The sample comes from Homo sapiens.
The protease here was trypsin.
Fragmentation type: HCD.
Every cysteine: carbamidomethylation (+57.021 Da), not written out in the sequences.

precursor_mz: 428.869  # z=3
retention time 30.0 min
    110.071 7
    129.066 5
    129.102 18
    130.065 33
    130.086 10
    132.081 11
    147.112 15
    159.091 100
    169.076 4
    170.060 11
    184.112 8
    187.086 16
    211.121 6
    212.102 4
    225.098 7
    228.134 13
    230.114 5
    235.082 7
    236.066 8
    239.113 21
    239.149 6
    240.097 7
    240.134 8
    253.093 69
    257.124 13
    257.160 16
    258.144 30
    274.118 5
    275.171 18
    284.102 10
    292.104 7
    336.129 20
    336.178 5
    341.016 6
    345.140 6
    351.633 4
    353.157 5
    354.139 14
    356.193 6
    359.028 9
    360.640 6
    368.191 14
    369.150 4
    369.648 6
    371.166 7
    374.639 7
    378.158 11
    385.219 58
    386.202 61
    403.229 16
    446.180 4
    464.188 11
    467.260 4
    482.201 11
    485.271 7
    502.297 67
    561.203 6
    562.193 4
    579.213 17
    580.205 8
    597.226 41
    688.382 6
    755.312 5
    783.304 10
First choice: DHTQDWVQQK
Posterior probability: 0.99
Modifications: none; Monoisotopic mass: 1283.5895 Da; Bond coverage: 8 of 9; Protein: G-protein coupled receptor 55 (GPR55, Q9Y2T6); Observed mass: 1283.585 Da; Residues whose order the peaks leave open: D1-H2
Ion assignments: immonium H = 110.071, y1-H2O = 129.102, y1-NH3 = 130.086, y1 = 147.112, immonium W = 159.091, internal TQ-H2O = 212.102, a2 = 225.098, internal VQ = 228.134, internal TQ = 230.114, b2-H2O = 235.082, internal HT = 239.113, b2 = 253.093, internal QQ = 257.124, y2-H2O = 257.160, y2-NH3 = 258.144, y2 = 275.171, b3-H2O = 336.129, y5-NH3++ = 336.178, internal TQD = 345.140, b3 = 354.139, internal VQQ = 356.193, y3-H2O = 385.219, y3-NH3 = 386.202, y3 = 403.229, b4-H2O = 464.188, b4 = 482.201, y4-NH3 = 485.271, y4 = 502.297, b5-H2O = 579.213, b5 = 597.226, y5 = 688.382, a6 = 755.312, b6 = 783.304